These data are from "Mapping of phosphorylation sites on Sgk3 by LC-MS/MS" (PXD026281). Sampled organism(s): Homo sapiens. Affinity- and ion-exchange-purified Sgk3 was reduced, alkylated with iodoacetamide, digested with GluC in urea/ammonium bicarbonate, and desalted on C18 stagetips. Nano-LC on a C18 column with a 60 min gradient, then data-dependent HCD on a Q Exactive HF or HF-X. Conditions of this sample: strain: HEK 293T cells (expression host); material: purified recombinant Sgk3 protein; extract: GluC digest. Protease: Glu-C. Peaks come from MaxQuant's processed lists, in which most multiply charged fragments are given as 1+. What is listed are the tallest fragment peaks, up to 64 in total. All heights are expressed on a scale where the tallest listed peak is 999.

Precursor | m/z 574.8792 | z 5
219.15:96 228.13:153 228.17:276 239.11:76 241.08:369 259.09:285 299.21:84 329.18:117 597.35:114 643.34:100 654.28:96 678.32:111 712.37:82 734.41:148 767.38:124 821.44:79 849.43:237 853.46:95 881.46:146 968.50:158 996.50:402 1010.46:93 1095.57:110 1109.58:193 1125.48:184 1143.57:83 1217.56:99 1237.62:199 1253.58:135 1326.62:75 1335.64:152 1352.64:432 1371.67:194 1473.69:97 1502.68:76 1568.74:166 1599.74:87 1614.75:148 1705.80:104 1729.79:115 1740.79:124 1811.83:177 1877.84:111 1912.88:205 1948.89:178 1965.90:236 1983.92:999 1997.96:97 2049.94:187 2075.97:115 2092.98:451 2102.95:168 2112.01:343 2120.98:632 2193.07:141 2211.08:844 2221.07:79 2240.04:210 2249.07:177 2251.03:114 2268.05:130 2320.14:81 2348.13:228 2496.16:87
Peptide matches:
1) VKATAGDTHLGGEDFDNRLVNHFVEE	highly likely
Chemical formula: C124H188N36O43
Calculated mass: 2869.3631 Da
Matched intensity: 28%
Bond coverage: 11 of 25
Protein: Heat shock 70 kDa protein 1A (HSPA1A, P0DMV8)
Position in protein: 219-244
Observed mass: 2869.360 Da
Explained peaks: 228.13 -> LGG internal, 228.17 -> b2, 259.09 -> y2-H2O, 299.21 -> b3, 643.34 -> b7, 881.46 -> b9, 1237.62 -> b13, 1352.64 -> b14, 1371.67 -> y11, 1614.75 -> b16, 1997.96 -> b19, 2193.07 -> b21-H2O, 2211.08 -> b21, 2320.14 -> a22, 2348.13 -> b22